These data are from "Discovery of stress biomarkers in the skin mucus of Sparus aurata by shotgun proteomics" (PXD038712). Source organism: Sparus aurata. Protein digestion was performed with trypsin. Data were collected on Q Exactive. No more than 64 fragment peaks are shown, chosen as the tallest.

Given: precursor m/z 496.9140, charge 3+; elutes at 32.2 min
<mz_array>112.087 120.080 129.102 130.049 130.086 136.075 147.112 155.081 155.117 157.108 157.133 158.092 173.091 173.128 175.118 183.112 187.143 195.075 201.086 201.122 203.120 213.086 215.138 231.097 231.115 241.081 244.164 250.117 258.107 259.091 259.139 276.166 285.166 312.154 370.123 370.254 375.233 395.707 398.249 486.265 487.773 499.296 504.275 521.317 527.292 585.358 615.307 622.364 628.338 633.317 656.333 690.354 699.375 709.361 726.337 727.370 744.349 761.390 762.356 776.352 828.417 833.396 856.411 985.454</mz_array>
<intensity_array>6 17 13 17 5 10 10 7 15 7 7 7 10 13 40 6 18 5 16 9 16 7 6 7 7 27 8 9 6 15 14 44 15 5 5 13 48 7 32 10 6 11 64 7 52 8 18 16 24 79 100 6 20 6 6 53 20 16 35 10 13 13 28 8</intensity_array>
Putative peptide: RQLEEAEEEVTR [99%]
PTMs: none; Molecular formula: C60H101N19O25; Monoisotopic mass: 1487.7216 Da; Precursor mass error: -1.0 ppm; Protein: Myosin-9 (MYH9, A0A671YDP7); Position in protein: 1905-1916; Protein's organism: Sparus aurata
Fragment annotation:
mz,ion
175.118,y1
276.166,y2
375.233,y3
504.275,y4
633.317,y5
762.356,y6
833.396,y7
285.166,b2
398.249,b3
527.292,b4
656.333,b5
727.370,b6
856.411,b7
985.454,b8
157.108,y1-H2O
158.092,y1-NH3
259.139,y2-NH3
486.265,y4-H2O
615.307,y5-H2O
744.349,y6-H2O
709.361,b6-H2O
370.254,a3
499.296,a4
628.338,a5
699.375,a6
828.417,a7
173.091,int(EA-CO)
173.128,int(VT-CO)
183.112,int(VT-H2O)
201.086,int(EA)
201.122,int(VT)
231.097,int(EE-CO)
241.081,int(EE-H2O)
259.091,int(EE)
112.087,immonium R-NH3